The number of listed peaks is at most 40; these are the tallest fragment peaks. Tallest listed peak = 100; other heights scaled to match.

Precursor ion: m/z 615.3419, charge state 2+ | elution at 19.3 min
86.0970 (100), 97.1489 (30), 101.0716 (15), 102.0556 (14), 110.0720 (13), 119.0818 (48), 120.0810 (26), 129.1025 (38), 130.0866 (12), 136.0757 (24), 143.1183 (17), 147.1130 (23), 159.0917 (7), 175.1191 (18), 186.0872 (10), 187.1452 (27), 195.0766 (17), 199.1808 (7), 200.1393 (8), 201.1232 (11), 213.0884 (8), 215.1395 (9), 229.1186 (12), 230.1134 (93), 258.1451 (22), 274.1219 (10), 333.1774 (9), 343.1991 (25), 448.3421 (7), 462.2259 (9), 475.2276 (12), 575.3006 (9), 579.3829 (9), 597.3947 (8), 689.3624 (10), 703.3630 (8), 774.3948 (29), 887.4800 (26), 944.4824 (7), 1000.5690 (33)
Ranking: {"TQLLAQLEGEK": "99%"}
PTMs: none | Molecular formula: C53H92N14O19 | Theoretical neutral mass: 1228.6663 Da | Mass error: +2.4 ppm | Protein: Myosin heavy chain isoform L (Mhc, A0A1B1NJ80) | Position in protein: 892-902 | Observed mass: 1228.669 Da
Ions assigned: 86.0970 [imm L/I], 101.0716 [imm Q], 102.0556 [imm E], 129.1025 [y1-H2O], 130.0866 [y1-NH3], 147.1130 [y1], 213.0884 [b2-NH3], 230.1134 [b2], 258.1451 [y2-H2O], 333.1774 [y3], 343.1991 [b3], 462.2259 [y4], 575.3006 [y5], 703.3630 [y6], 774.3948 [y7], 887.4800 [y8], 1000.5690 [y9]

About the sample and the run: Experimental condition: material: dried whole insect powder. Protease: trypsin. Spectra were acquired on Q Exactive HF.